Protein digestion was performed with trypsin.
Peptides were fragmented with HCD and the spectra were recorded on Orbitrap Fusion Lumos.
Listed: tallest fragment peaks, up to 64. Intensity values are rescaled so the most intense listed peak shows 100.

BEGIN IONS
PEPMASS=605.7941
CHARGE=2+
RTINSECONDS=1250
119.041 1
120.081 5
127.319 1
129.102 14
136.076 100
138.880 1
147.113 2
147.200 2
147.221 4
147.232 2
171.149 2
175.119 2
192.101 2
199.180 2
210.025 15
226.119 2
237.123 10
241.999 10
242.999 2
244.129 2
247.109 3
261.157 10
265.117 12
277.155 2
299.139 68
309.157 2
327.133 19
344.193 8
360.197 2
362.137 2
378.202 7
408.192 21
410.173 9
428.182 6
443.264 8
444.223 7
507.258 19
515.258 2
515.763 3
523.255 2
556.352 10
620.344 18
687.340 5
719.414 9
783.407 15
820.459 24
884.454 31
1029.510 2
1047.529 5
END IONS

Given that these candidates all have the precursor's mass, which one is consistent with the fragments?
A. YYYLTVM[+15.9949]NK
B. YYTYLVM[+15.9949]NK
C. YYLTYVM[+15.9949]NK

B

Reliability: 0.99
Fragment ions: 129.102 (y1-H2O); 136.076 (Imm-Y); 147.113 (y1); 237.123 (int. YT-CO); 244.129 (y2-NH3); 247.109 (int. VM[+15.9949]); 261.157 (y2); 265.117 (int. YT); 277.155 (int. YL); 299.139 (a2); 327.133 (b2); 344.193 (y3-CH4SO); 360.197 (int. LVM[+15.9949]); 378.202 (int. TYL); 408.192 (y3); 410.173 (b3-H2O); 428.182 (b3); 443.264 (y4-CH4SO); 507.258 (y4); 515.258 (y8-H2O^2); 515.763 (y8-H2O^2 13C); 523.255 (int. YLVM[+15.9949]); 620.344 (y5); 719.414 (y6-CH4SO); 783.407 (y6); 820.459 (y7-CH4SO); 884.454 (y7); 1029.510 (y8-H2O)